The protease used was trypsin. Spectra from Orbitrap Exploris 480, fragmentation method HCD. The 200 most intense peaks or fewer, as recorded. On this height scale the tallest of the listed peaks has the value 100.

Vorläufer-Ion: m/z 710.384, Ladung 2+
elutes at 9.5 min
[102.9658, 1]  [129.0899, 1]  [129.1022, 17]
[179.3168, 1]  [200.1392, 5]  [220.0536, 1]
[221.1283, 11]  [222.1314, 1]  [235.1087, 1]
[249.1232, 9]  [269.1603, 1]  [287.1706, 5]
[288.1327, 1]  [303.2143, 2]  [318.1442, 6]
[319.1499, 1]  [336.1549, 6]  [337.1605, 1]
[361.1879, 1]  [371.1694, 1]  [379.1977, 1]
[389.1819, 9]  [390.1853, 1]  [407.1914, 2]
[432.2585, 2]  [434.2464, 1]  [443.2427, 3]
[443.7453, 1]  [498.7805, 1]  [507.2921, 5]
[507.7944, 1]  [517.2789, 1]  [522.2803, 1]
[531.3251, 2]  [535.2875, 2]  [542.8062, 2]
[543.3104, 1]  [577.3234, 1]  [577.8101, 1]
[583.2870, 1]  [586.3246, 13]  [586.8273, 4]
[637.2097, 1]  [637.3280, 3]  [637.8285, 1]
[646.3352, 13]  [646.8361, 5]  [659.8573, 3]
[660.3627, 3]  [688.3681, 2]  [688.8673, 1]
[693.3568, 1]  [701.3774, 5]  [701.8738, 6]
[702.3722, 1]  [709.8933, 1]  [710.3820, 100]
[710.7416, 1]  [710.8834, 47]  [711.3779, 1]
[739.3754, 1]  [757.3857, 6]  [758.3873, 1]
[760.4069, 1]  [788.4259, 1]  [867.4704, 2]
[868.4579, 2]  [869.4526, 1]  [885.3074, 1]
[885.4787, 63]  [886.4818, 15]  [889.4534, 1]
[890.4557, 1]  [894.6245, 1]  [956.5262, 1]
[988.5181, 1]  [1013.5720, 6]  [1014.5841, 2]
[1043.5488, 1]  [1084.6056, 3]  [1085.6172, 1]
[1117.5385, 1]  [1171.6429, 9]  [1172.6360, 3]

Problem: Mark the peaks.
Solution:
y2 +RK 303.2143
y3 +E 432.2585
y4 +V 531.3251
y5 +E 660.3627
y6 +Q 788.4259
y7 +P 885.4787
y7²⁺ 443.2427
y8 +K 1013.5720
y8²⁺ 507.2921
y9 +A 1084.6056
y9²⁺ 542.8062
y10 +S 1171.6429
y10²⁺ 586.3246
y11²⁺ +F 659.8573
b2 +TF 249.1232
b3 +S 336.1549
b4 +A 407.1914
b5 +K 535.2875
b7 +PQ 760.4069
b9 +EV 988.5181
b10 +E 1117.5385
b11²⁺ +R 637.3280
y1-H2O 129.1022
y7-H2O 867.4704
y7-NH3 868.4579
y8-NH3²⁺ 498.7805
y10-H2O²⁺ 577.3234
y10-NH3²⁺ 577.8101
b3-H2O 318.1442
b4-H2O 389.1819
b5-H2O 517.2789
a2 221.1283
a4 379.1977
parent-H2O²⁺ 701.3774
parent-NH3²⁺ 701.8738
parent²⁺ 710.3820
internal-AK 200.1392
internal-FS 235.1087
internal-SAK-H2O 269.1603
internal-SAK 287.1706
internal-PQEVER 739.3754
a2 iso1 222.1314
b3-H2O iso1 319.1499
b3 iso1 337.1605
b4-H2O iso1 390.1853
y7²⁺ iso1 443.7453
y8²⁺ iso1 507.7944
y9²⁺ iso1 543.3104
y10²⁺ iso1 586.8273
b11²⁺ iso1 637.8285
parent-NH3²⁺ iso1 702.3722
parent²⁺ iso1 710.8834
y7 iso1 886.4818
y8 iso1 1014.5841
y9 iso1 1085.6172
y10 iso1 1172.6360

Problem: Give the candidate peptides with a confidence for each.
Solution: TFSAKPQEVERK
Estimated confidence: 0.99

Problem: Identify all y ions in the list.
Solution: y2, y3, y4, y5, y6, y7, y8, y9, y10 and y11.

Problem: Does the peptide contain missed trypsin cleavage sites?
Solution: 1 missed: after R11.

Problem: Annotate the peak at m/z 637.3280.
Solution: It is b11²⁺ at m/z 637.3280: the first 11 residues (TFSAKPQEVER), charge 2+.

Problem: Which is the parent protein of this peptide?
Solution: Large ribosomal subunit protein uL13 (rplM, B2URH4), residues 3 to 14.